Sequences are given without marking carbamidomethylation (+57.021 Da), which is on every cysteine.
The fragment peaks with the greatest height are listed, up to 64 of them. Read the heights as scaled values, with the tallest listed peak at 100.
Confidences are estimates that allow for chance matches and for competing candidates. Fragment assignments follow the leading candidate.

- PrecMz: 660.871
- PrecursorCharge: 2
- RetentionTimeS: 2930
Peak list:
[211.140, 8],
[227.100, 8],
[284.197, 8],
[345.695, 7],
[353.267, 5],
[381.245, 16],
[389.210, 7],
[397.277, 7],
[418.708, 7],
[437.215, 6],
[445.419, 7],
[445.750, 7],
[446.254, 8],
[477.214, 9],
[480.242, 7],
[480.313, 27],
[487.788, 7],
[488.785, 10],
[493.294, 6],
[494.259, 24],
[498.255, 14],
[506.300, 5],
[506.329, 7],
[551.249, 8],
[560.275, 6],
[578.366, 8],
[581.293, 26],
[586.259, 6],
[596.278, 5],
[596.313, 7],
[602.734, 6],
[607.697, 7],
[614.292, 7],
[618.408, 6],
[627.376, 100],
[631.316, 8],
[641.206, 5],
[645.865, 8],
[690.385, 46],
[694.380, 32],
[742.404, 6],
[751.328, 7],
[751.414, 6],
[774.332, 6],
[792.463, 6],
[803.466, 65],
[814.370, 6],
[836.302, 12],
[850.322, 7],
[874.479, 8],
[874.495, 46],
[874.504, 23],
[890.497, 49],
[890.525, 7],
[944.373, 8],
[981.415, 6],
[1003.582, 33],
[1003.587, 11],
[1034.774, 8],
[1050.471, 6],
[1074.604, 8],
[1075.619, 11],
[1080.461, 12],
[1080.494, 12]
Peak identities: 284.197 [VIA internal]; 480.242 [b5-18]; 494.259 [PEAPV internal]; 498.255 [b5]; 627.376 [y6]; 694.380 [b7]; 890.497 [b9]; 1003.582 [b10]; 1074.604 [b11]
Putative peptide: ISPEAPVPVIAVE
Certainty: 0.75
Other contenders: nothing close
Precursor neutral mass: 1319.727 Da

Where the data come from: Derived from Caulobacter vibrioides NA1000. Digestion: trypsin. The mass spectrometer was timsTOF Pro.